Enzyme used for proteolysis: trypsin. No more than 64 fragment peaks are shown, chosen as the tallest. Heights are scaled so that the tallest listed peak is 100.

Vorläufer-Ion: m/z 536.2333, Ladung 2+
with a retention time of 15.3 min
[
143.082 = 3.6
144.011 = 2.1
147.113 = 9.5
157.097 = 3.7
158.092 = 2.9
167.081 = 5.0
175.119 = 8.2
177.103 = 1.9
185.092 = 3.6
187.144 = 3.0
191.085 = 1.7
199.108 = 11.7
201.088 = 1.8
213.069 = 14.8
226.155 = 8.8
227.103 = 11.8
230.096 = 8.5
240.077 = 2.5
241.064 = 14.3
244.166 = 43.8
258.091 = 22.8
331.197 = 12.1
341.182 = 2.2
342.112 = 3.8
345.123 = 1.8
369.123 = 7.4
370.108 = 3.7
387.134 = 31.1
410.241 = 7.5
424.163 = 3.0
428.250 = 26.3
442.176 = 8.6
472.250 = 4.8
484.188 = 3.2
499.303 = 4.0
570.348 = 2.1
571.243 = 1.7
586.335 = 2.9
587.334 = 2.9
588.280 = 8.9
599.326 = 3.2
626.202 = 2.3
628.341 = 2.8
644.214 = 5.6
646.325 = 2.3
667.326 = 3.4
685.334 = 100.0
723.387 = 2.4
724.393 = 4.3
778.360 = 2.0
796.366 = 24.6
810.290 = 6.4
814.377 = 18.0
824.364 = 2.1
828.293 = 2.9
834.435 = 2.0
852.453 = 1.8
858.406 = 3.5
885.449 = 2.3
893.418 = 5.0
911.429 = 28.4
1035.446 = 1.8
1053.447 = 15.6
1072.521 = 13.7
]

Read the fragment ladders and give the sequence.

The uncharged mass of the precursor at m/z 536.2333 (2+) is 1070.452 Da.

Beginning at water plus a proton (19.018), read the y ions from the C-terminus:
y1 147.113: +128.095 = K
y2 244.166: +97.053 = P
y3 331.197: +87.031 = S
y4 428.250: +97.053 = P
y5 588.280: +160.030 = C(+57.02)
y6 685.334: +97.054 = P
y7 814.377: +129.043 = E
y8 911.429: +97.052 = P
Whole peptide (MH+) minus the last y ion: 160.03 = C(+57.02)

Reading from the N-terminal end, the b series starts at a proton (1.007):
b2 258.091: +257.084 = a mass that would fit C(+57.02) + P, or E + Q
b3 387.134: +129.043 = E
b4 484.188: +97.054 = P
b5 644.214: +160.026 = C(+57.02)

For the matched peptide, C[+57.0215]PEPC[+57.0215]PSPK, the calculated mass is 1070.453 Da.

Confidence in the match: confident, 99%
Fragment matches: [(147.113, "y1"), (244.166, "y2"), (331.197, "y3"), (428.250, "y4"), (588.280, "y5"), (685.334, "y6"), (814.377, "y7"), (911.429, "y8"), (258.091, "b2"), (387.134, "b3"), (484.188, "b4"), (644.214, "b5"), (226.155, "y2-H2O"), (410.241, "y4-H2O"), (667.326, "y6-H2O"), (796.366, "y7-H2O"), (893.418, "y8-H2O"), (240.077, "b2-H2O"), (369.123, "b3-H2O"), (626.202, "b5-H2O"), (810.290, "b7-H2O"), (230.096, "a2"), (157.097, "int PS-CO"), (167.081, "int PS-H2O"), (185.092, "int PS"), (199.108, "int PE-CO"), (227.103, "int PE"), (345.123, "int C[+57.0215]PS"), (442.176, "int PC[+57.0215]PS")]